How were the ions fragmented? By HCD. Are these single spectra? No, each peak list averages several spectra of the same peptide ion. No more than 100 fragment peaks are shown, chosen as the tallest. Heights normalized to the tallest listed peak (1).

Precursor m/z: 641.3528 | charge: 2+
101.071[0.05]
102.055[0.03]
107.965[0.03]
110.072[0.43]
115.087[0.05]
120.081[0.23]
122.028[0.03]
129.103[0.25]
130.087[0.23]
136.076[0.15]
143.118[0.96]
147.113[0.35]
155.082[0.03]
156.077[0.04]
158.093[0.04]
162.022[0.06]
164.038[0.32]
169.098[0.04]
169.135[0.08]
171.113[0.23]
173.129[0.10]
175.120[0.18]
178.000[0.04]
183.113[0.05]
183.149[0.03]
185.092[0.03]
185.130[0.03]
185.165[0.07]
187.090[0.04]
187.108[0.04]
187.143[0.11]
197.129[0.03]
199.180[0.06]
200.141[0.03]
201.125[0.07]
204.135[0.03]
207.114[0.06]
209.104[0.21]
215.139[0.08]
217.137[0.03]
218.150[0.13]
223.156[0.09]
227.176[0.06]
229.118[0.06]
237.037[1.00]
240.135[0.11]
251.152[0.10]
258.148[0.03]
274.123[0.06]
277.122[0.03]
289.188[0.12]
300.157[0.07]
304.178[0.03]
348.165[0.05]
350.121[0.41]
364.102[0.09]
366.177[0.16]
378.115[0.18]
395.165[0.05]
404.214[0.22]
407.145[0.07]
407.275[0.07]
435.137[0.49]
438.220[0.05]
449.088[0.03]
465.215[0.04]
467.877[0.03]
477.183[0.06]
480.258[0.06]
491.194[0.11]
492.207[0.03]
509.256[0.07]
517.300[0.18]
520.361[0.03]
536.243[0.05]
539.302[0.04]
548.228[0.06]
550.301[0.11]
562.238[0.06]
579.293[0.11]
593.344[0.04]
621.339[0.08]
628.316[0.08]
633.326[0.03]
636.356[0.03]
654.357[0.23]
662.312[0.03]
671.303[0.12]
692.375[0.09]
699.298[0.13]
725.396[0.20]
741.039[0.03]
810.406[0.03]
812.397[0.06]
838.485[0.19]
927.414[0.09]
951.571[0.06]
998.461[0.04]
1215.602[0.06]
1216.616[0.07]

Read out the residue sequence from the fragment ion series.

The precursor is at m/z 641.3528, its charge is 2+, and its neutral mass is 1280.691 Da.

For the y series, read from the C-terminus and start from water plus a proton (19.018):
y1 147.113: +128.095 = K
y2 218.150: +71.037 = A
y3 289.188: +71.038 = A
y4 404.214: +115.026 = D
y5 517.300: +113.086 = L/I
y6 654.357: +137.057 = H
y7 725.396: +71.039 = A
y8 838.485: +113.089 = L/I
y9 951.571: +113.086 = L/I
Mass difference, last y ion to MH+: 330.13 = unidentified residues

So far the sequence reads <gap 330.13>LLAHLDAAK, with masses in place of the unread parts. Each L may be isoleucine.

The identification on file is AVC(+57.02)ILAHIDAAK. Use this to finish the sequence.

AVC(+57.02) weighs 330.136, for the gap of 330.13.
Calculated mass 1280.691 Da; observed 1280.691 Da.

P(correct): 99%
What each peak is: 110.072 imm. H, 129.103 y1-H2O, 130.087 y1-NH3, 143.118 a2, 147.113 y1, 171.113 b2, 200.141 y2-H2O, 201.125 y2-NH3, 218.150 y2, 289.188 y3, 300.157 internal IDA, 366.177 internal HID, 404.214 y4, 517.300 y5, 539.302 b5-H2O, 654.357 y6, 725.396 y7, 838.485 y8, 951.571 y9